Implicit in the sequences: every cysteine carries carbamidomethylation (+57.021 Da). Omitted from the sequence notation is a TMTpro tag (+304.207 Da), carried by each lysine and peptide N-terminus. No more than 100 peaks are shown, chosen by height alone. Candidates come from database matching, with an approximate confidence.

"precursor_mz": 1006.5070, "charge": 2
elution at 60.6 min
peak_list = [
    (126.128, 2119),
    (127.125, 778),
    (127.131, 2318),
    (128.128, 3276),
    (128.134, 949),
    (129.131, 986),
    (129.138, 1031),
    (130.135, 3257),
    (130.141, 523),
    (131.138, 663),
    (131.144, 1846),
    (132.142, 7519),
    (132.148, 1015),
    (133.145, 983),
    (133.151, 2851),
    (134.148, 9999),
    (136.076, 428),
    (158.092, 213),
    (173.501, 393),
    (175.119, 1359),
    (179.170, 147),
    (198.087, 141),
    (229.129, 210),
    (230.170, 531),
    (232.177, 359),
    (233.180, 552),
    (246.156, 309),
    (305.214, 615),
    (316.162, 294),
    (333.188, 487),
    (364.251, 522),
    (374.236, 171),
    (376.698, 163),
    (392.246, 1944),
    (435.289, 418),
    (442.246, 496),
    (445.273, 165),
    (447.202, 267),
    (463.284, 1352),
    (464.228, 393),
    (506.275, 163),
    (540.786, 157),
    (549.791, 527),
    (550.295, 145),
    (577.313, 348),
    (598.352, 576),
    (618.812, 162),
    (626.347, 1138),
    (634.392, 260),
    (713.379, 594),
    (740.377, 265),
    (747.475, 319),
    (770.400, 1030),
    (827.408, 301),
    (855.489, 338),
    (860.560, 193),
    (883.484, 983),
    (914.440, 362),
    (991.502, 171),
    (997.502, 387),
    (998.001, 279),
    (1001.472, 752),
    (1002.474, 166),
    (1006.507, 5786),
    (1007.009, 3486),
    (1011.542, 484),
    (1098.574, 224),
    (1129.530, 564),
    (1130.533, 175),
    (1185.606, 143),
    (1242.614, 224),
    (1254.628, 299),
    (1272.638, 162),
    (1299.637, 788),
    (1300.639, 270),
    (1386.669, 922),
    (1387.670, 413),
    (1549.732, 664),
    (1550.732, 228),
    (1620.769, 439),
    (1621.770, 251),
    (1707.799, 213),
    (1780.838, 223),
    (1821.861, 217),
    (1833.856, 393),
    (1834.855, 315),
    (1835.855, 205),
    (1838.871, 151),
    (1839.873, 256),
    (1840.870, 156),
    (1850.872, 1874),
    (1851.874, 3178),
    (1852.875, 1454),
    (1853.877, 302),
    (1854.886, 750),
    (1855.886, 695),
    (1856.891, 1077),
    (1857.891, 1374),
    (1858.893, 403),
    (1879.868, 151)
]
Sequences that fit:
- SAYSGLQSSSYLMSAR, very strong, 99%
Modified residues: only the fixed ones | Molecular formula: C80[13C]7H139N21[15N]2O29S | Error: -0.5 ppm | Bond coverage: 15 of 15 | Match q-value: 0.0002 | Residues whose order the peaks leave open: none
Fragment annotation: 175.119: y(1), 246.156: y(2), 333.188: y(3), 464.228: y(4), 577.313: y(5), 740.377: y(6), 827.408: y(7), 914.440: y(8), 1001.472: y(9), 1129.530: y(10), 1242.614: y(11), 1299.637: y(12), 1386.669: y(13), 1549.732: y(14), 1620.769: y(15), 392.246: b(1), 463.284: b(2), 626.347: b(3), 713.379: b(4), 770.400: b(5), 883.484: b(6), 1011.542: b(7), 1098.574: b(8), 1185.606: b(9), 1272.638: b(10), 158.092: y(1)-NH3, 229.129: y(2)-NH3, 316.162: y(3)-NH3, 447.202: y(4)-NH3, 445.273: b(2)-H2O, 1254.628: b(10)-H2O, 364.251: a(1), 435.289: a(2), 598.352: a(3), 855.489: a(6), 997.502: prec-H2O 2+, 1006.507: prec 2+, 136.076: immonium Y, 305.214: whole tag, 126.128: reporter ion, 127.125: reporter ion, 127.131: reporter ion, 128.128: reporter ion, 128.134: reporter ion, 129.131: reporter ion, 129.138: reporter ion, 130.135: reporter ion, 130.141: reporter ion, 131.138: reporter ion, 131.144: reporter ion, 132.142: reporter ion, 132.148: reporter ion, 133.145: reporter ion, 133.151: reporter ion, 134.148: reporter ion, 998.001: prec-H2O 2+ 13C, 1002.474: y(9) 13C, 1007.009: prec 2+ 13C, 1130.533: y(10) 13C, 1300.639: y(12) 13C, 1387.670: y(13) 13C, 1550.732: y(14) 13C, 1621.770: y(15) 13C

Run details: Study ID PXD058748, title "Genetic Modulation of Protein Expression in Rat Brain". This one is from Rattus norvegicus. Enzyme: trypsin. The mass spectrometer used was Orbitrap Fusion, with HCD as the fragmentation method.